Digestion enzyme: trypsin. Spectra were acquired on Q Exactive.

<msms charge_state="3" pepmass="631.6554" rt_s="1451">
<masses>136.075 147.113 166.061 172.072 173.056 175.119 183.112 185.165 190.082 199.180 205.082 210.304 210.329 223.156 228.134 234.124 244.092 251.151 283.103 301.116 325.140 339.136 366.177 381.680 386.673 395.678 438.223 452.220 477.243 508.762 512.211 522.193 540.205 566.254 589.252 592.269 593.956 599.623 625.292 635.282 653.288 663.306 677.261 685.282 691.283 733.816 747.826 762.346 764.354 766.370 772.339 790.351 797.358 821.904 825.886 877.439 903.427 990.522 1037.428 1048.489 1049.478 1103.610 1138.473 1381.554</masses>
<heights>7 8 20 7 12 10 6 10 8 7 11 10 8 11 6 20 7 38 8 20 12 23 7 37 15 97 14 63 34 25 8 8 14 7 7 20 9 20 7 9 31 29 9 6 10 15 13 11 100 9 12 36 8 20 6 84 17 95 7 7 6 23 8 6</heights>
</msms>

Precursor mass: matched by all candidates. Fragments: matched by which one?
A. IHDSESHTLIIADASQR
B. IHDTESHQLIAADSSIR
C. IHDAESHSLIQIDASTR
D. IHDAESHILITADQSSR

D, i.e. IHDAESHILITADQSSR. Matches (b and y ions) = 4 for A, 4 for B, 9 for C and 18 for D.

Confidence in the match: almost certain
Ion assignments: 175.119 -> y(1), 223.156 -> a(2), 244.092 -> internal-DQ, 251.151 -> b(2), 366.177 -> b(3), 386.673 -> b(7)-18(2+), 395.678 -> b(7)(2+), 452.220 -> b(8)(2+), 477.243 -> y(4), 508.762 -> b(9)(2+), 566.254 -> b(5), 592.269 -> y(5), 593.956 -> y(16)(3+), 625.292 -> a(6), 635.282 -> b(6)-18, 653.288 -> b(6), 663.306 -> y(6), 764.354 -> y(7), 772.339 -> b(7)-18, 790.351 -> b(7), 821.904 -> y(15)(2+), 877.439 -> y(8), 903.427 -> b(8), 990.522 -> y(9), 1103.610 -> y(10)